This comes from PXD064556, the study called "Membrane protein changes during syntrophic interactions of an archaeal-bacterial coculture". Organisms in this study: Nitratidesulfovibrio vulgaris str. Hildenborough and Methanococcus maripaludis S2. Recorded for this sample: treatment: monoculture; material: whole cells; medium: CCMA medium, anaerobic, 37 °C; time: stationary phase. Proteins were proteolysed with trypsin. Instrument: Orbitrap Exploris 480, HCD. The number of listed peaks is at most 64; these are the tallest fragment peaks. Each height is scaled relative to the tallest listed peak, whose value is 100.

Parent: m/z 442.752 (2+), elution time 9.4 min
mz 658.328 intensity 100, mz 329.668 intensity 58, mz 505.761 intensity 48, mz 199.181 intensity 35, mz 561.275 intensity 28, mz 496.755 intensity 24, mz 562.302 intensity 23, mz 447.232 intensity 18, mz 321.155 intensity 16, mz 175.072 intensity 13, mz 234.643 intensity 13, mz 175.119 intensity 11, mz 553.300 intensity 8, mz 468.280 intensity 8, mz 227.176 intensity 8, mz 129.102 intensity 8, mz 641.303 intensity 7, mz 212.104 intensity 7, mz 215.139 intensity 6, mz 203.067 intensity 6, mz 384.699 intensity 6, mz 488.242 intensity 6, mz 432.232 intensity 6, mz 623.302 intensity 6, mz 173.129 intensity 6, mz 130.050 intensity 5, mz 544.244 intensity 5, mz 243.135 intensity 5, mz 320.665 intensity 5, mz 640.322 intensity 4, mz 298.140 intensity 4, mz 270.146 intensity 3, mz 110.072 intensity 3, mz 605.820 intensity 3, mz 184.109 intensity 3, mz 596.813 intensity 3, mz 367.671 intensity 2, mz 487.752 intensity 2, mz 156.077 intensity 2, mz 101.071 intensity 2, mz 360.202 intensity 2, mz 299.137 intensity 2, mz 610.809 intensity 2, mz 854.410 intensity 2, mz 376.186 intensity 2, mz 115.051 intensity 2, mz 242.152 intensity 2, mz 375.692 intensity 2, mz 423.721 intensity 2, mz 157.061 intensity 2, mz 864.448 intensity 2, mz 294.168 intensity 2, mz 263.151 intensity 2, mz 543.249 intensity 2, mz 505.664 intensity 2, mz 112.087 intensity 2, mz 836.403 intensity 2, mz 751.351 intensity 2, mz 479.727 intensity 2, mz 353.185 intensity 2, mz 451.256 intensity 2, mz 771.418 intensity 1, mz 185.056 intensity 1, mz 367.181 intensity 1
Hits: {"IIPNSANR": "very strong, 99%"}
Modifications: none | Monoisotopic mass: 883.4876 Da | Backbone bonds with an ion: 6 of 7 | From protein: Cell division protein FtsZ (ftsz2, Q6LX52) | Organism: Methanococcus maripaludis | Measured neutral mass: 883.489 Da
Ions assigned:
mz 658.328 intensity 100 y6, mz 329.668 intensity 58 y6++, mz 505.761 intensity 48 none, mz 199.181 intensity 35 a2, mz 561.275 intensity 28 y5, mz 496.755 intensity 24 none, mz 562.302 intensity 23 none, mz 447.232 intensity 18 y4, mz 321.155 intensity 16 y6-NH3++, mz 175.072 intensity 13 none, mz 234.643 intensity 13 none, mz 175.119 intensity 11 y1, mz 553.300 intensity 8 none, mz 468.280 intensity 8 none, mz 227.176 intensity 8 b2, mz 129.102 intensity 8 none, mz 641.303 intensity 7 y6-NH3, mz 212.104 intensity 7 internal PN, mz 215.139 intensity 6 none, mz 203.067 intensity 6 none, mz 384.699 intensity 6 none, mz 488.242 intensity 6 none, mz 432.232 intensity 6 none, mz 623.302 intensity 6 none, mz 173.129 intensity 6 none, mz 130.050 intensity 5 none, mz 544.244 intensity 5 y5-NH3, mz 243.135 intensity 5 none, mz 320.665 intensity 5 y6-H2O++, mz 640.322 intensity 4 y6-H2O, mz 298.140 intensity 4 none, mz 270.146 intensity 3 none, mz 110.072 intensity 3 none, mz 605.820 intensity 3 none, mz 184.109 intensity 3 internal PN-CO, mz 596.813 intensity 3 none, mz 367.671 intensity 2 none, mz 487.752 intensity 2 none, mz 156.077 intensity 2 none, mz 101.071 intensity 2 none, mz 360.202 intensity 2 y3, mz 299.137 intensity 2 internal PNS, mz 610.809 intensity 2 none, mz 854.410 intensity 2 none, mz 376.186 intensity 2 none, mz 115.051 intensity 2 none, mz 242.152 intensity 2 none, mz 375.692 intensity 2 none, mz 423.721 intensity 2 none, mz 157.061 intensity 2 none, mz 864.448 intensity 2 none, mz 294.168 intensity 2 none, mz 263.151 intensity 2 none, mz 543.249 intensity 2 none, mz 505.664 intensity 2 none, mz 112.087 intensity 2 immonium R-NH3, mz 836.403 intensity 2 none, mz 751.351 intensity 2 none, mz 479.727 intensity 2 none, mz 353.185 intensity 2 none, mz 451.256 intensity 2 none, mz 771.418 intensity 1 y7, mz 185.056 intensity 1 none, mz 367.181 intensity 1 none